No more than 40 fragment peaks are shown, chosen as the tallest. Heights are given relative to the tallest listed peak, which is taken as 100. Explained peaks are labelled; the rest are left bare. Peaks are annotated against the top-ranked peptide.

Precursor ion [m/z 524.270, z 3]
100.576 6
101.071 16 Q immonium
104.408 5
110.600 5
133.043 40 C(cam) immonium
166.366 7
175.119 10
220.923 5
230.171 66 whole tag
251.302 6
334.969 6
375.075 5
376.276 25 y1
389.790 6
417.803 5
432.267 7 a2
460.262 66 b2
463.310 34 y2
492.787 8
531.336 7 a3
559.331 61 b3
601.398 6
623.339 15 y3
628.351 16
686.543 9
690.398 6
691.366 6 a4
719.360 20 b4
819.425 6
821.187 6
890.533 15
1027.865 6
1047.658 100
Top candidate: [TMT6plex]-TEVC[Carbamidomethyl]QTC[Carbamidomethyl]SK[TMT6plex] (prob. 0.99)
Mods: a TMT 6/10/11-plex tag on the N-terminus, carbamidomethylation on C4, carbamidomethylation on C7 and a TMT 6/10/11-plex tag on K9
Elemental formula: C58[13C]8H113N15[15N]2O22S2
Calculated monoisotopic mass: 1569.7897 Da
Matched intensity: 60%
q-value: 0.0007
Protein: Pre-mRNA-splicing factor RBM22 (RBM22, Q9NW64)
Location: 68-76
Species: Homo sapiens
Residues the ladder does not order: T1-E2, Q5-T6

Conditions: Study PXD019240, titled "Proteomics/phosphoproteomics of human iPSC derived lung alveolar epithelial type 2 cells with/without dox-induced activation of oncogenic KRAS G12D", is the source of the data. The sample material stems from Homo sapiens. Conditions of this sample: strain: iPSC line with NKX2-1 GFP and SFTPC tdTomato reporters; material: iPSC-derived alveolar epithelial type 2 cells; genotype: doxycycline-inducible KRAS G12D in AAVS1; extract: whole proteome; tmt mix: doxycycline vs vehicle. The digestion used trypsin. Tandem mass spectra were obtained on Q Exactive HF-X. Fragments with a clear isotope pattern were recalculated as singly charged ions.